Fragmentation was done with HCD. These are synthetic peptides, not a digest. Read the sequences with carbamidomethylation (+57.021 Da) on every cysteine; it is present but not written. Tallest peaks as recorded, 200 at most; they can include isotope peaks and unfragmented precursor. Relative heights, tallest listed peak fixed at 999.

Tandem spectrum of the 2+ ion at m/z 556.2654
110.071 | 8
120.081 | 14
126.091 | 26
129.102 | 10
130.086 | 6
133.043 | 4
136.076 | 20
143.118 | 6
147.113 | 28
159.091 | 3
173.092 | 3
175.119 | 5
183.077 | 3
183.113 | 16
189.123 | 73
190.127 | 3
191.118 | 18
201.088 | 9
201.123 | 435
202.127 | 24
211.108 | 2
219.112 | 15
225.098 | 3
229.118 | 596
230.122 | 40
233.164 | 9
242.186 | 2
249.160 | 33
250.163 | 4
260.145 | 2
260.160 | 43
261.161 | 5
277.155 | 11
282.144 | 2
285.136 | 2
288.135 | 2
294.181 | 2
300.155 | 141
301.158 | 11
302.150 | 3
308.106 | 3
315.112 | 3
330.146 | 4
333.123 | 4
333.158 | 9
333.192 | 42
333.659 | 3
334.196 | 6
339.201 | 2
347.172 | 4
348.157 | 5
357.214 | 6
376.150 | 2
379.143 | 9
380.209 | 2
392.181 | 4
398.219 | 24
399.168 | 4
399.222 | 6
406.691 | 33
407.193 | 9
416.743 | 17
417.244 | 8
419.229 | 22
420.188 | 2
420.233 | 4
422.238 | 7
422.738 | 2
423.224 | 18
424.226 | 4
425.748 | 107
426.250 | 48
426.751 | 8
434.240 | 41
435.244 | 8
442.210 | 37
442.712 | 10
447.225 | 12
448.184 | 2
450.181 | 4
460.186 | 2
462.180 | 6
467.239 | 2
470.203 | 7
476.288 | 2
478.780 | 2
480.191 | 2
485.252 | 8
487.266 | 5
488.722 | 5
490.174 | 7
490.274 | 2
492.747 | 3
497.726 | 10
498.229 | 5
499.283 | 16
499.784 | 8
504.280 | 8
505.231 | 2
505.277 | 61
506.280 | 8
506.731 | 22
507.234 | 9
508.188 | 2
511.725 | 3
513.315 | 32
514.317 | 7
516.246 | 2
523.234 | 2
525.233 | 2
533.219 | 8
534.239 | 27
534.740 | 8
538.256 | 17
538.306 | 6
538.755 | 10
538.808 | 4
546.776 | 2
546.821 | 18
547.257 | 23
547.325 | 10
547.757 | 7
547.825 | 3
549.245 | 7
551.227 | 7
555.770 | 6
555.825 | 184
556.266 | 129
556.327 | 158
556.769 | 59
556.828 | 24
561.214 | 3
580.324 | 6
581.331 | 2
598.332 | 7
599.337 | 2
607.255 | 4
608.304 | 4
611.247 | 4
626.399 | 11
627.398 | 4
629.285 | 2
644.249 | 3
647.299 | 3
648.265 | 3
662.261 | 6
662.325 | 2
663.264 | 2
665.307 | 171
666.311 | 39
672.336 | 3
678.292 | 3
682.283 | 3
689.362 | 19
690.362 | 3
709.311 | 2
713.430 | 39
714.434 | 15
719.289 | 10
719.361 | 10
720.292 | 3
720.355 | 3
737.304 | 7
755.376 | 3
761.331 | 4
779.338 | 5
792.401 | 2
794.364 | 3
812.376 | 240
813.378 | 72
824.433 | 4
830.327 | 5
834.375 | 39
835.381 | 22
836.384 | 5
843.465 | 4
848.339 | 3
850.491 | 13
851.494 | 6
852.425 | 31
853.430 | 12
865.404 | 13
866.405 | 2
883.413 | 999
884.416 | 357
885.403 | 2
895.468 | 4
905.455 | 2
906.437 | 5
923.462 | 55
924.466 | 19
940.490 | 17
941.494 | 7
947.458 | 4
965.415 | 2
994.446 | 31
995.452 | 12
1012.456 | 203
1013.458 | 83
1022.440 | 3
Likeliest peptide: VEAFCATWK
Probability: 0.99
Elemental formula: C51H74N12O14S
Calculated mass: 1110.5168 Da
Mass error: -0.5 ppm
Share of listed intensity explained: 72%
Measured neutral mass: 1110.516 Da
Ions assigned: 147.113 (y1), 333.192 (y2), 434.240 (y3), 505.277 (y4), 665.307 (y5), 333.158 (y5^2), 812.376 (y6), 406.691 (y6^2), 883.413 (y7), 442.210 (y7^2), 1012.456 (y8), 506.731 (y8^2), 229.118 (b2), 300.155 (b3), 447.225 (b4), 607.255 (b5), 678.292 (b6), 779.338 (b7), 965.415 (b8), 129.102 (y1-H2O), 130.086 (y1-NH3), 487.266 (y4-H2O), 647.299 (y5-H2O), 794.364 (y6-H2O), 865.404 (y7-H2O), 994.446 (y8-H2O), 497.726 (y8-H2O^2), 211.108 (b2-H2O), 282.144 (b3-H2O), 761.331 (b7-H2O), 201.123 (a2), 419.229 (a4), 547.257 (prec-H2O^2), 556.266 (prec^2), 173.092 (internal-AT), 183.077 (internal-EA-H2O), 191.118 (internal-AF-CO), 201.088 (internal-EA), 219.112 (internal-AF), 288.135 (internal-TW), 308.106 (internal-FC), 315.112 (internal-CAT-H2O), 330.146 (internal-EAF-H2O), 333.123 (internal-CAT), 348.157 (internal-EAF), 379.143 (internal-AFC), 450.181 (internal-AFCA), 480.191 (internal-FCAT), 508.188 (internal-EAFC), 120.081 (imm(F)), 133.043 (imm(C(cam))), 159.091 (imm(W)), 202.127 (a2 isotope), 230.122 (b2 isotope), 301.158 (b3 isotope), 333.659 (y5^2 isotope), 334.196 (y2 isotope), 407.193 (y6^2 isotope), 420.233 (a4 isotope), 435.244 (y3 isotope), 442.712 (y7^2 isotope), 498.229 (y8-H2O^2 isotope), 506.280 (y4 isotope), 507.234 (y8^2 isotope), 547.757 (prec-H2O^2 isotope), 556.769 (prec^2 isotope), 666.311 (y5 isotope), 813.378 (y6 isotope), 866.405 (y7-H2O isotope), 884.416 (y7 isotope), 995.452 (y8-H2O isotope), 1013.458 (y8 isotope)